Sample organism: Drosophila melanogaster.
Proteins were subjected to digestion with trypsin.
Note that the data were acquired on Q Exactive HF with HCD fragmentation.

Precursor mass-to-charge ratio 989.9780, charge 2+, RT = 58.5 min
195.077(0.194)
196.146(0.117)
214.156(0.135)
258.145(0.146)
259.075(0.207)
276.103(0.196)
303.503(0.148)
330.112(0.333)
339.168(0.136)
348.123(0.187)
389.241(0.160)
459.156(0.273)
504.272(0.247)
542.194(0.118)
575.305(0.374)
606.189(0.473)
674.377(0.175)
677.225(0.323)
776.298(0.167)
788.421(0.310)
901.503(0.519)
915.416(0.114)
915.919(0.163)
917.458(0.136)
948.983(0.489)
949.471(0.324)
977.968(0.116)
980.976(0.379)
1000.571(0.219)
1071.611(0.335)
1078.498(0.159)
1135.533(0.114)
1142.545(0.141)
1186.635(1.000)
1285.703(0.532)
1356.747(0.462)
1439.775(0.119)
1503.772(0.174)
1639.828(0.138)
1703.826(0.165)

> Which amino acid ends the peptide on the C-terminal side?
The residue is lysine (K).

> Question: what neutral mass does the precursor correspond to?
1977.941 Da [(m/z − 1.00728) × 2].

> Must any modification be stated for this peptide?
Yes, the peptide carries oxidation on M2 and oxidation on M5.

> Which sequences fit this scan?
1. QM[Oxidation]AEM[Oxidation]AVDAVLNVADIEK (prob. 0.99)

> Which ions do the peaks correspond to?
258.145 → y2-H2O+
259.075 → b2-NH3+
276.103 → b2+
330.112 → b3-NH3+
348.123 → int(M[Oxidation]AE)
389.241 → y3+
459.156 → b4-NH3+
504.272 → y4+
575.305 → y5+
606.189 → b5-NH3+
674.377 → y6+
677.225 → b6-NH3+
776.298 → b7-NH3+
788.421 → y7+
901.503 → y8+
980.976 → p-H2O++
1000.571 → y9+
1071.611 → y10+
1186.635 → y11+
1285.703 → y12+
1356.747 → y13+
1439.775 → y14-CH4SO+
1503.772 → y14+
1703.826 → b16+